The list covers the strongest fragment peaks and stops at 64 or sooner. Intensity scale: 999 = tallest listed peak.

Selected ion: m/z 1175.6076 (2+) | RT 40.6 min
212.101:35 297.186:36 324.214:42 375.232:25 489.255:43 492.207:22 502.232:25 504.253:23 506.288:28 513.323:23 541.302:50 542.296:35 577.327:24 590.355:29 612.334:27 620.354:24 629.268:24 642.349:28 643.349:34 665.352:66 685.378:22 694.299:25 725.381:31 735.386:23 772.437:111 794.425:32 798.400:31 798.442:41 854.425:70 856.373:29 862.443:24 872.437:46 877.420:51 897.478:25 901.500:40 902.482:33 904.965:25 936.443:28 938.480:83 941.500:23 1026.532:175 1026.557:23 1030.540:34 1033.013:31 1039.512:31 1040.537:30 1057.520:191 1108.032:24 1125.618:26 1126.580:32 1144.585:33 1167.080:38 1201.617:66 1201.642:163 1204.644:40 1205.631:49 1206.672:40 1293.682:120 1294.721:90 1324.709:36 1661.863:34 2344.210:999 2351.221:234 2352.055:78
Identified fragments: b12 at 1057.520; y9 at 1026.532; y12 at 1293.682; b9-18 at 854.425; b6 at 541.302; b9 at 872.437; y7 at 798.442; precursor-17(2+) at 1167.080; b12-18 at 1039.512; b8-18 at 725.381; b7 at 642.349; y10 at 1125.618; y4 at 513.323
ID: ADAAVLTTEGGAPAVPMGLDQPLR
Probability: 90%
Could also be: none found
Modifications: none | Chemical formula: C101H168N28O34S | Calculated monoisotopic mass: 2349.1998 Da | Explained intensity: 21% | Protein: Trypsin-like peptidase (CCNA_00135, A0A0H3C3U5) | Protein positions: 114-137 | Organism: Caulobacter vibrioides | Measured neutral mass: 2349.201 Da

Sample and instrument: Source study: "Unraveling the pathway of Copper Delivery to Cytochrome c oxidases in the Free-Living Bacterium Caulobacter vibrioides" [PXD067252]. Organism of origin: Caulobacter vibrioides NA1000. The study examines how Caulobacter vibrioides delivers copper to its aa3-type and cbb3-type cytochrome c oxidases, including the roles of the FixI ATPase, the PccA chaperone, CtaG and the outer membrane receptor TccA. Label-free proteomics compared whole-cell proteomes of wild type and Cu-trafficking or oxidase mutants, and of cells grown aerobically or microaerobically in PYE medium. Sample conditions: strain: NA1000; material: whole cells. Proteolytic enzyme: trypsin. Spectra from timsTOF Pro.